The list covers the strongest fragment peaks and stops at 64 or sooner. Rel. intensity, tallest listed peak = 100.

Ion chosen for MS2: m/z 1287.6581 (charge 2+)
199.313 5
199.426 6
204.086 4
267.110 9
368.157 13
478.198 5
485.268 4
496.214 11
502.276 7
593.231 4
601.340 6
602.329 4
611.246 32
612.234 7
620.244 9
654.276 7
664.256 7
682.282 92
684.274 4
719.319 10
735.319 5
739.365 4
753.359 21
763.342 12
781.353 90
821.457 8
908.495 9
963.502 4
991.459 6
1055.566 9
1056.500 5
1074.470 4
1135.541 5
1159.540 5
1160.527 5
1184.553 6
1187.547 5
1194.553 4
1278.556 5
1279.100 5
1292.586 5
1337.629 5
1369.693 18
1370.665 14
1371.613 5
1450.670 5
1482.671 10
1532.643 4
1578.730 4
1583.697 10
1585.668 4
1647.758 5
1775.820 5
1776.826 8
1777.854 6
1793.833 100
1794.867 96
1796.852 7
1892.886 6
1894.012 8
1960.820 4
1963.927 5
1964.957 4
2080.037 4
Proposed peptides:
#1 [Formyl]-THTQDAVPLTLGQEFSGYVQQVK	tentative
Measured neutral mass: 2573.302 Da
Fragment matches:
199.313 5 none
199.426 6 none
204.086 4 none
267.110 9 b2+
368.157 13 b3+
478.198 5 none
485.268 4 y4-NH3+
496.214 11 b4+
502.276 7 none
593.231 4 b5-H2O+
601.340 6 none
602.329 4 none
611.246 32 b5+
612.234 7 none
620.244 9 none
654.276 7 none
664.256 7 none
682.282 92 b6+
684.274 4 none
719.319 10 none
735.319 5 none
739.365 4 none
753.359 21 a7+
763.342 12 b7-H2O+
781.353 90 b7+
821.457 8 y7+
908.495 9 y8+
963.502 4 none
991.459 6 none
1055.566 9 y9+
1056.500 5 none
1074.470 4 none
1135.541 5 none
1159.540 5 none
1160.527 5 none
1184.553 6 none
1187.547 5 none
1194.553 4 none
1278.556 5 none
1279.100 5 none
1292.586 5 none
1337.629 5 none
1369.693 18 y12+
1370.665 14 none
1371.613 5 none
1450.670 5 none
1482.671 10 none
1532.643 4 none
1578.730 4 none
1583.697 10 none
1585.668 4 none
1647.758 5 none
1775.820 5 none
1776.826 8 none
1777.854 6 none
1793.833 100 b17-NH3+
1794.867 96 none
1796.852 7 none
1892.886 6 none
1894.012 8 none
1960.820 4 none
1963.927 5 none
1964.957 4 none
2080.037 4 none

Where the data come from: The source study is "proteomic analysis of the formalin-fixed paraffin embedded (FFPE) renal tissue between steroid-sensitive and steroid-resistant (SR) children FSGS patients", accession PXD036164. The specimen is from Homo sapiens. Recorded for this sample: material: kidney biopsy, formalin-fixed paraffin-embedded; clinical group: focal segmental glomerulosclerosis (children). Proteins were proteolysed with trypsin. Mass spectrometer Q Exactive HF, fragmentation HCD.